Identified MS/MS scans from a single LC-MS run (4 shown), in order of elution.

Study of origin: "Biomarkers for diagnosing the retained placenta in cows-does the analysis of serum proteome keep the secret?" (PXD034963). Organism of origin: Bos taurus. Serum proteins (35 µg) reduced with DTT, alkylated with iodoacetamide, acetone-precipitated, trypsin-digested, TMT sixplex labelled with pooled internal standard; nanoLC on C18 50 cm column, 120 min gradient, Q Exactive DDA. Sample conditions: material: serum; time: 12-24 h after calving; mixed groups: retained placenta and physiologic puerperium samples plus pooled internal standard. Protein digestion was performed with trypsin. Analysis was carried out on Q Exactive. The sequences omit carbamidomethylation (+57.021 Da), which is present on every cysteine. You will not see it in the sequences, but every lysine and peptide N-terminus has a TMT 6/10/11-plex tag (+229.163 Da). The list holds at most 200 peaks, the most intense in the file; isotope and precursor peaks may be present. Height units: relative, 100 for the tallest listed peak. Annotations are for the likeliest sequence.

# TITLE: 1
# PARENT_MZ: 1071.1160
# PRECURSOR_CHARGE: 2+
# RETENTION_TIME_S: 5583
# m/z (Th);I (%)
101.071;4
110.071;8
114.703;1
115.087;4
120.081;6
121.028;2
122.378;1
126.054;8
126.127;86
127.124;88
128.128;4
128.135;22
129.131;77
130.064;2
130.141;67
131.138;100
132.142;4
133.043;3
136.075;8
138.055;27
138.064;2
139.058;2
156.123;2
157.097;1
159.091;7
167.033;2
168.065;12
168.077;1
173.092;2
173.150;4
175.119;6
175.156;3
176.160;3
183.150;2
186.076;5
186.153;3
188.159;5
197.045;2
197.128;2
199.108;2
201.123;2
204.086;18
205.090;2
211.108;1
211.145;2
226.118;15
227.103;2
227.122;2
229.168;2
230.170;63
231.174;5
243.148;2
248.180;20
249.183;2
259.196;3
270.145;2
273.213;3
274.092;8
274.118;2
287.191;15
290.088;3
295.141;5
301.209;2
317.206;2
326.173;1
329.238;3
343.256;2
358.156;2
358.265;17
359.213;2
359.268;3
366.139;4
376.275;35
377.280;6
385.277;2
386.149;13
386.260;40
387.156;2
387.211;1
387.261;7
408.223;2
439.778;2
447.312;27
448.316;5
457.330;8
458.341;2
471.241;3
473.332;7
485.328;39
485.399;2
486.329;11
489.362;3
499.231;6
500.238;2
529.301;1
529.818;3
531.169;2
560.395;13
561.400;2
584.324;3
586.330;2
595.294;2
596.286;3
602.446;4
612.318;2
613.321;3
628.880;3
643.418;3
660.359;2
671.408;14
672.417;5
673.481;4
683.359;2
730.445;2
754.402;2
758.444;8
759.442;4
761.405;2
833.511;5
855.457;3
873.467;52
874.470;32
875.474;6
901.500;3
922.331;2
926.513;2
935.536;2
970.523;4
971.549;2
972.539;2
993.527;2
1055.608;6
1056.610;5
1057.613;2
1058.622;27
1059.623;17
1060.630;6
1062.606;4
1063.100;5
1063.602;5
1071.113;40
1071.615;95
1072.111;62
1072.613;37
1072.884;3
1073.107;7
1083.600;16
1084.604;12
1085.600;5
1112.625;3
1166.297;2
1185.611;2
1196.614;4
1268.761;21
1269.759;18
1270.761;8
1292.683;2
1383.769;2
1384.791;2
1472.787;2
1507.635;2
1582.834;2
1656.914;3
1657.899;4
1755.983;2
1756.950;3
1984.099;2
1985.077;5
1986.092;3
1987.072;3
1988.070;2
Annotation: 376.275 (y1), 447.312 (y2), 560.395 (y3), 673.481 (y4), 833.511 (y5), 1058.622 (y7), 529.818 (y7^2), 1268.761 (y9), 287.191 (b1), 386.260 (b2), 485.328 (b3), 671.408 (b4), 758.444 (b5), 873.467 (b6), 970.523 (b7), 1083.600 (b8), 855.457 (b6-H2O), 259.196 (a1), 358.265 (a2), 457.330 (a3), 730.445 (a5), 1055.608 (a8), 1062.606 (p-NH3^2), 1071.113 (p^2), 183.150 (PL-CO internal), 211.145 (PL internal), 226.118 (PQ internal), 274.118 (WS internal), 326.173 (DPL internal), 386.149 (PQC internal), 499.231 (LPQC internal), 596.286 (PLPQC internal), 612.318 (PQCII internal), 683.359 (PQCIIA internal), 101.071 (Q immonium), 133.043 (C(cam) immonium), 159.091 (W immonium), 230.170 (intact tag), 126.127 (tag reporter), 127.124 (tag reporter), 128.128 (tag reporter), 128.135 (tag reporter), 129.131 (tag reporter), 130.141 (tag reporter), 131.138 (tag reporter), 132.142 (tag reporter 13C), 227.122 (PQ internal 13C), 231.174 (intact tag 13C), 359.268 (a2 13C), 377.280 (y1 13C), 387.156 (PQC internal 13C), 387.261 (b2 13C), 448.316 (y2 13C), 486.329 (b3 13C), 500.238 (LPQC internal 13C), 561.400 (y3 13C), 672.417 (b4 13C), 759.442 (b5 13C), 874.470 (b6 13C), 875.474 (b6 13C2), 1056.610 (a8 13C), 1057.613 (a8 13C2), 1059.623 (y7 13C), 1060.630 (y7 13C2), 1063.100 (p-NH3^2 13C), 1063.602 (p-NH3^2 13C2), 1071.615 (p^2 13C), 1072.111 (p^2 13C2), 1072.613 (p^2 13C3), 1084.604 (b8 13C), 1085.600 (b8 13C2), 1269.759 (y9 13C), 1270.761 (y9 13C2)
Candidates:
1) GVVWSDPLPQCIIAK, probability 0.99
Mods: only the fixed ones
Bonds covered: 13 of 14
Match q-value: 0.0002
Organism: Bos taurus
Order taken from the database: P9-Q10

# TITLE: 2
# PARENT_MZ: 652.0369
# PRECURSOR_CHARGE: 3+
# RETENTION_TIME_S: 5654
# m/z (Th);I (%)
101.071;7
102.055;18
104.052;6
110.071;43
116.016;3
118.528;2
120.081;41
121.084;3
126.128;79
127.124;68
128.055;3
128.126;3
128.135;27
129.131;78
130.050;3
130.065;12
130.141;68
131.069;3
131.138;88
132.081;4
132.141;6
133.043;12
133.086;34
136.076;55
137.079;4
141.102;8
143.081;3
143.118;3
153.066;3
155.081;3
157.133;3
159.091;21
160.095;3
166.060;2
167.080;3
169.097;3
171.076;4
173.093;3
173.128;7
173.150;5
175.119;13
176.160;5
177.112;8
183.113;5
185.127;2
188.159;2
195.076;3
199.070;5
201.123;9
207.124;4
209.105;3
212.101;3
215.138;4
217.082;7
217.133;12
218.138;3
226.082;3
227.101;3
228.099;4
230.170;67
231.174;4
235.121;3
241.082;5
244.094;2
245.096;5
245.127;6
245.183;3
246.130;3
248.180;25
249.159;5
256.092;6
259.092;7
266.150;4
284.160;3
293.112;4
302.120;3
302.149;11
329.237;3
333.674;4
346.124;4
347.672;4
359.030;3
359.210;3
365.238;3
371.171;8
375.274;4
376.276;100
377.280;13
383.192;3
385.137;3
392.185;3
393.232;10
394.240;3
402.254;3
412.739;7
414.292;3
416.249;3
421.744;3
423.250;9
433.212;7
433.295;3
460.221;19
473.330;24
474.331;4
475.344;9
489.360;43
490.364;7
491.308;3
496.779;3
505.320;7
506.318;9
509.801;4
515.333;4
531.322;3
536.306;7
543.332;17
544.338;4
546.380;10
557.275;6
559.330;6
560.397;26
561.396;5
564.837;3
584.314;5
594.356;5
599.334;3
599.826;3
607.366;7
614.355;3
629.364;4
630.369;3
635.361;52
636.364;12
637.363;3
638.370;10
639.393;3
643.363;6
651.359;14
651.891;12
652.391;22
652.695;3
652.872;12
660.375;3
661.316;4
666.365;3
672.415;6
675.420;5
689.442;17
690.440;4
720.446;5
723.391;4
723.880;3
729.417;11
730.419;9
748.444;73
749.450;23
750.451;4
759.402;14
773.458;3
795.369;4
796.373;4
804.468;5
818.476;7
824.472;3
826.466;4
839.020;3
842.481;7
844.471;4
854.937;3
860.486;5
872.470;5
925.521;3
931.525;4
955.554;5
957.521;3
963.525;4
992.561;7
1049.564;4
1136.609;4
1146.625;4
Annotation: 376.276 (y1), 489.360 (y2), 245.183 (y2^2), 560.397 (y3), 689.442 (y4), 818.476 (y5), 660.375 (y10^2), 393.232 (b1), 506.318 (b2), 635.361 (b3), 748.444 (b4), 992.561 (b6), 1136.609 (b8), 672.415 (y4-NH3), 365.238 (a1), 607.366 (a3), 720.446 (a4), 302.149 (PFG internal), 346.124 (SEE internal), 102.055 (E immonium), 120.081 (F immonium), 136.076 (Y immonium), 230.170 (intact tag), 126.128 (tag reporter), 127.124 (tag reporter), 128.126 (tag reporter), 128.135 (tag reporter), 129.131 (tag reporter), 130.141 (tag reporter), 131.138 (tag reporter), 121.084 (F immonium 13C), 132.141 (tag reporter 13C), 137.079 (Y immonium 13C), 231.174 (intact tag 13C), 377.280 (y1 13C), 490.364 (y2 13C), 561.396 (y3 13C), 636.364 (b3 13C), 637.363 (b3 13C2), 690.440 (y4 13C), 749.450 (b4 13C), 750.451 (b4 13C2)
Candidates:
1) YIELPFGSEEALK, probability 0.99
Mods: only the fixed ones
Bonds covered: 10 of 12
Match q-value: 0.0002
Organism: Bos taurus
Order taken from the database: P5-F6, G7-S8

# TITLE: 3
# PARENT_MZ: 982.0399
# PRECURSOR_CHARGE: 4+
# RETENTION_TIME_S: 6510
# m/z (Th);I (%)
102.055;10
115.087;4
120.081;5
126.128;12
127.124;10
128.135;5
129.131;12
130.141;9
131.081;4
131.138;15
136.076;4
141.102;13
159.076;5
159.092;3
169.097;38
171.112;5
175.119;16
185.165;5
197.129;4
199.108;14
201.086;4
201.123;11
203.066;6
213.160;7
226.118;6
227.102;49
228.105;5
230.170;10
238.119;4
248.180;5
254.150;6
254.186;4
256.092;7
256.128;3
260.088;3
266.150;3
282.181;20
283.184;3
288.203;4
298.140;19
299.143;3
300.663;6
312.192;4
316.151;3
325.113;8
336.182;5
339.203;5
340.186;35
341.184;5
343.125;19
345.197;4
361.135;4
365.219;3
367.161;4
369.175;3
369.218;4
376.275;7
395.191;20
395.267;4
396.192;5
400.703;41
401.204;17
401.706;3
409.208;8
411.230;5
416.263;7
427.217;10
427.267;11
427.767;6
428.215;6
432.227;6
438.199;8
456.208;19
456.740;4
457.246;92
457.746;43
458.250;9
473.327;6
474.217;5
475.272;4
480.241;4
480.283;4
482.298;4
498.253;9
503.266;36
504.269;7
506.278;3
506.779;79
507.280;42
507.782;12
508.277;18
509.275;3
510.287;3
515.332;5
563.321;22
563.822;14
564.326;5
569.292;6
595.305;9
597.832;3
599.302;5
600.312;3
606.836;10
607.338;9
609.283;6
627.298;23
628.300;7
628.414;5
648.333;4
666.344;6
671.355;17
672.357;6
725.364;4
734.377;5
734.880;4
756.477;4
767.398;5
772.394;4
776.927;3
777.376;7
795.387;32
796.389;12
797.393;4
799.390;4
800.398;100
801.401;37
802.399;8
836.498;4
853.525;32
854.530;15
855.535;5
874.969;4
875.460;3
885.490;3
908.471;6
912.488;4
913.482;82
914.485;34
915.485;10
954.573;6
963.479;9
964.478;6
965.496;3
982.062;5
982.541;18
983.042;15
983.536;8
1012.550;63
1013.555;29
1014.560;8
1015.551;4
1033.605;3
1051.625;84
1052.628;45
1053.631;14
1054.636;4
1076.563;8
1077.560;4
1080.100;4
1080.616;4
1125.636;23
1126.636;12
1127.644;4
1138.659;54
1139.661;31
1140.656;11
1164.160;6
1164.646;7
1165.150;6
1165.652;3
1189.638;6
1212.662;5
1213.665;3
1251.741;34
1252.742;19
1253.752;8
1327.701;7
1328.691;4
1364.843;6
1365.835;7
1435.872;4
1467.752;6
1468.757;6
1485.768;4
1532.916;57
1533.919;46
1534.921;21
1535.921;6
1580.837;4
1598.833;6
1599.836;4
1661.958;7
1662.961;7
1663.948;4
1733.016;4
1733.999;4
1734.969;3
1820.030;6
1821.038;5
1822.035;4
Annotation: 175.119 (y1), 288.203 (y2), 416.263 (y3), 515.332 (y4), 628.414 (y5), 756.477 (y7), 853.525 (y8), 427.267 (y8^2), 954.573 (y9), 1051.625 (y10), 1138.659 (y11), 1251.741 (y12), 1435.872 (y14), 1532.916 (y15), 1661.958 (y16), 1820.030 (y18), 1080.100 (y21^2), 1164.160 (y23^2), 345.197 (b1), 432.227 (b2), 503.266 (b3), 671.355 (b5), 800.398 (b6), 913.482 (b7), 1012.550 (b8), 1125.636 (b9), 1212.662 (b10), 1327.701 (b11), 1485.768 (b13), 1598.833 (b14), 836.498 (y8-NH3), 1033.605 (y10-H2O), 1467.752 (b13-H2O), 1580.837 (b14-H2O), 475.272 (a3), 885.490 (a7), 131.081 (SA-CO internal), 141.102 (AP-CO internal), 159.076 (SA internal), 169.097 (AP internal), 171.112 (PT-CO internal), 185.165 (LV-CO internal), 199.108 (PT internal), 201.086 (AE internal), 201.123 (LS internal), 203.066 (SD internal), 213.160 (LV internal), 226.118 (PGA internal), 227.102 (PE internal), 238.119 (SAP-H2O internal), 256.128 (SAP internal), 260.088 (SDG internal), 266.150 (PAP internal), 282.181 (LPA internal), 298.140 (PAE internal), 312.192 (TLP internal), 316.151 (LSD internal), 339.203 (PGAL internal), 340.186 (PEL internal), 361.135 (SDGT internal), 369.175 (APAE internal), 395.191 (PAPE internal), 395.267 (PAIL internal), 401.204 (ELSA internal), 427.217 (PELS internal), 482.298 (PAILS internal), 498.253 (PELSA internal), 508.277 (PAPEL internal), 595.305 (PAPELS internal), 627.298 (PELSAE internal), 102.055 (E immonium), 230.170 (intact tag), 126.128 (tag reporter), 127.124 (tag reporter), 128.135 (tag reporter), 129.131 (tag reporter), 130.141 (tag reporter), 131.138 (tag reporter), 228.105 (PE internal 13C), 283.184 (LPA internal 13C), 299.143 (PAE internal 13C), 396.192 (PAPE internal 13C), 427.767 (y8^2 13C), 504.269 (b3 13C), 628.300 (PELSAE internal 13C), 672.357 (b5 13C), 801.401 (b6 13C), 802.399 (b6 13C2), 854.530 (y8 13C), 855.535 (y8 13C2), 914.485 (b7 13C), 915.485 (b7 13C2), 1013.555 (b8 13C), 1014.560 (b8 13C2), 1052.628 (y10 13C), 1053.631 (y10 13C2), 1054.636 (y10 13C3), 1126.636 (b9 13C), 1127.644 (b9 13C2), 1139.661 (y11 13C), 1140.656 (y11 13C2), 1213.665 (b10 13C), 1252.742 (y12 13C), 1253.752 (y12 13C2), 1468.757 (b13-H2O 13C), 1533.919 (y15 13C), 1534.921 (y15 13C2), 1535.921 (y15 13C3), 1599.836 (b14 13C), 1662.961 (y16 13C), 1821.038 (y18 13C), 1822.035 (y18 13C2)
Candidates:
1) DSAPAELVLSDGTLPAPELSAEPAILSPTPGALVQLR, probability 0.99
Mods: only the fixed ones
Bonds covered: 28 of 36
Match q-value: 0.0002
Organism: Bos taurus
Order taken from the database: P4-A5, G12-T13, P15-A16, P17-L19, S20-A21, A24-I25, G31-A32

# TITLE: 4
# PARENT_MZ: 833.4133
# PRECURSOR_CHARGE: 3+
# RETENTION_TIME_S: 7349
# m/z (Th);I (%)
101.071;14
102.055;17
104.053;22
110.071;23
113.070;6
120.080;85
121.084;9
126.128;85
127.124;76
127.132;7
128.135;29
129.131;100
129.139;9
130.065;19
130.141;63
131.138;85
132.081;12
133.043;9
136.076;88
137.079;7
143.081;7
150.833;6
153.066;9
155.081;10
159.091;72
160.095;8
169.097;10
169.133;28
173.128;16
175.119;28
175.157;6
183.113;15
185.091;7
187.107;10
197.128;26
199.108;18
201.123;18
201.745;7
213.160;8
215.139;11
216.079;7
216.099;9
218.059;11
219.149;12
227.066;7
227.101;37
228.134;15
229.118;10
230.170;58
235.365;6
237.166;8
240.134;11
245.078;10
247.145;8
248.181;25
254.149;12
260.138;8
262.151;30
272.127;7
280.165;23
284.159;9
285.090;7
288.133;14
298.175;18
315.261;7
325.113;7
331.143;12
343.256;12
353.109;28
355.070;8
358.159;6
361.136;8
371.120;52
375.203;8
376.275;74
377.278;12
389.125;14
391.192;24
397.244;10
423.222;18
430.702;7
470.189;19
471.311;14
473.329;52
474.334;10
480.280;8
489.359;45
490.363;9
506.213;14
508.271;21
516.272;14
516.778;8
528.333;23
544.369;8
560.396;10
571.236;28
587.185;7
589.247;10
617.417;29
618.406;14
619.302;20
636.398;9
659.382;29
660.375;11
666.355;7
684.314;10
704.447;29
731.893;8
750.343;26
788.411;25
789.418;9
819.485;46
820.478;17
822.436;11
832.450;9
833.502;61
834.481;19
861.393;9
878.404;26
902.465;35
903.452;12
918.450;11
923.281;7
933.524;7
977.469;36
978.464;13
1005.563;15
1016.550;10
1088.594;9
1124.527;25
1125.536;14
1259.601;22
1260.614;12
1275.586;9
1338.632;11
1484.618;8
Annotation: 175.119 (y1), 262.151 (y2), 391.192 (y3), 506.213 (y4), 619.302 (y5), 750.343 (y6), 878.404 (y7), 977.469 (y8), 1124.527 (y9), 1338.632 (y11), 343.256 (b1), 471.311 (b2), 528.333 (b3), 918.450 (b6), 430.702 (y7-H2O^2), 315.261 (a1), 358.159 (LED internal), 375.203 (FVQ internal), 101.071 (Q immonium), 102.055 (E immonium), 104.053 (M immonium), 120.080 (F immonium), 230.170 (intact tag), 126.128 (tag reporter), 127.124 (tag reporter), 127.132 (tag reporter), 128.135 (tag reporter), 129.131 (tag reporter), 129.139 (tag reporter), 130.141 (tag reporter), 131.138 (tag reporter), 121.084 (F immonium 13C), 978.464 (y8 13C), 1125.536 (y9 13C)
Candidates:
1) LQGM(ox)ENLEDVFVQMLDESR, probability 0.90
Mods: oxidation on M4
Bonds covered: 14 of 18
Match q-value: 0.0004
Organism: Bos taurus
Order taken from the database: M4-N6, L7-E8, D9-V10